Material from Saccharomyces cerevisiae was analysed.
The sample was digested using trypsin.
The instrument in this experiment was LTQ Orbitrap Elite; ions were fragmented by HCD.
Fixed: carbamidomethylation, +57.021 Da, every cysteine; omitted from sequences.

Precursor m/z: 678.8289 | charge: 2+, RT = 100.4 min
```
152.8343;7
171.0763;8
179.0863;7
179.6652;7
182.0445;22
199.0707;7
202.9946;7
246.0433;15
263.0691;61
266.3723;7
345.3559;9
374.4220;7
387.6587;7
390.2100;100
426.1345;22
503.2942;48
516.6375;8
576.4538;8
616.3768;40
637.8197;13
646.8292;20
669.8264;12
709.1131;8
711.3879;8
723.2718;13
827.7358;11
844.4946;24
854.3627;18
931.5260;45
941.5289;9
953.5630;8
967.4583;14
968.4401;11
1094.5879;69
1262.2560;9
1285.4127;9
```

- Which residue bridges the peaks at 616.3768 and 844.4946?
  A difference of 228.1178 is observed; it matches lysine (K) with succinylation, residue mass 228.1110.

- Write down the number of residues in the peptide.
  A total of 10 residues.

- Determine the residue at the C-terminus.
  Arginine, R.

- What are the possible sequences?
  DM(+15.99)YSK(+100.02)LISQR [90%]

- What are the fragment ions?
  199.0707 = b2-CH4SO+, 263.0691 = b2+, 390.2100 = y3+, 426.1345 = b3+, 503.2942 = y4+, 616.3768 = y5+, 646.8292 = prec-CH4SO++, 669.8264 = prec-H2O++, 723.2718 = b5-H2O+, 844.4946 = y6+, 854.3627 = b6+, 931.5260 = y7+, 967.4583 = b7+, 1094.5879 = y8+

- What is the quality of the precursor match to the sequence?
  The error is +3.0 ppm, given a calculated m/z of 678.8268.

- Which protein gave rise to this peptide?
  Altered inheritance of mitochondria protein 41, mitochondrial (AIM41, Q12032), residues 77 to 86.

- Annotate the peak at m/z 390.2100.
  m/z 390.2100 represents y3+, namely the last 3 residues (SQR), charge 1+.

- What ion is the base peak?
  The ion at m/z 390.2100 is y3+, corresponding to the last 3 residues (SQR), charge 1+.